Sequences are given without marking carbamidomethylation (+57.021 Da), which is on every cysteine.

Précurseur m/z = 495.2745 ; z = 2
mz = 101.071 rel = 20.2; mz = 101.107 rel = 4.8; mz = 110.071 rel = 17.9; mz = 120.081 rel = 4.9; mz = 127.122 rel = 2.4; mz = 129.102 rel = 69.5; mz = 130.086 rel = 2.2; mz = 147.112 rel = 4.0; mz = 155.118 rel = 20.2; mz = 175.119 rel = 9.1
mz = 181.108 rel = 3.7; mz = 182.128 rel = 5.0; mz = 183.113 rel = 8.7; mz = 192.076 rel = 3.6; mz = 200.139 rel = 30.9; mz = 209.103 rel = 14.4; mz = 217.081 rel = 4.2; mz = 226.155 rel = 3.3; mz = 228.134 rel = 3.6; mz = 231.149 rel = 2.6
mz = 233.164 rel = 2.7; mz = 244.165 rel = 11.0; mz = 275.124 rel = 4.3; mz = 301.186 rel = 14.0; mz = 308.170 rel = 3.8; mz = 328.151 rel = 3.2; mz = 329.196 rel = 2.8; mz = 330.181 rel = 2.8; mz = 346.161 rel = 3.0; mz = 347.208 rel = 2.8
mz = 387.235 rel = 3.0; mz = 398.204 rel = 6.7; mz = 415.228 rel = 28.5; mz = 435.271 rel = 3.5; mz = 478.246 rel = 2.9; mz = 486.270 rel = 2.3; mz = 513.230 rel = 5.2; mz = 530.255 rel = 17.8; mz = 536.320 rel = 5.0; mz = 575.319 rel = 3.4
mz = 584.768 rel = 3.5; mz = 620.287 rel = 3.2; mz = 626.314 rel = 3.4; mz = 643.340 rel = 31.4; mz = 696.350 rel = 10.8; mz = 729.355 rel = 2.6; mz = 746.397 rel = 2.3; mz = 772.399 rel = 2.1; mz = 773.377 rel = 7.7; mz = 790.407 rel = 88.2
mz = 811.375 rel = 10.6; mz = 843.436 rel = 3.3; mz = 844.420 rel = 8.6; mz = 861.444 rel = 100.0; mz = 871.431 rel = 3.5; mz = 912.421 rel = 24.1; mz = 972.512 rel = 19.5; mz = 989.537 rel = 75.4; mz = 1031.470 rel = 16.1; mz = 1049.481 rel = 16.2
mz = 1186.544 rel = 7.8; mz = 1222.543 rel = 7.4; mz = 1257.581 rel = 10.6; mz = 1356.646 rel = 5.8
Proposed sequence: KAFLDNGPK
Assignment confidence: very high
Modifications: none
Formula: C45H72N12O13
Calculated mass: 988.5342 Da
Matched intensity: 67%
Bond coverage: 8 of 8
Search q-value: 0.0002
Stretches of unproven order: none
Matched peaks:
101.107: a1
120.081: F immonium
129.102: y1-H2O
130.086: y1-NH3
147.112: y1
182.128: b2-H2O
183.113: b2-NH3
200.139: b2
226.155: y2-H2O
244.165: y2
301.186: y3
329.196: b3-H2O
330.181: b3-NH3
347.208: b3
398.204: y4-NH3
415.228: y4
486.270: prec-H2O(2+)
513.230: y5-NH3
530.255: y5
575.319: b5
626.314: y6-NH3
643.340: y6
729.355: b7-NH3
772.399: y7-H2O
773.377: y7-NH3
790.407: y7
843.436: b8
844.420: y8-NH3
861.444: y8
989.537: prec

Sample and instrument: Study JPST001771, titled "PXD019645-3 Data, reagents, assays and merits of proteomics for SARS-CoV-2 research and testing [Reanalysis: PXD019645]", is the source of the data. Recorded for this sample: material: cells. Protease for the digest: trypsin. Instrument = Orbitrap Fusion Lumos.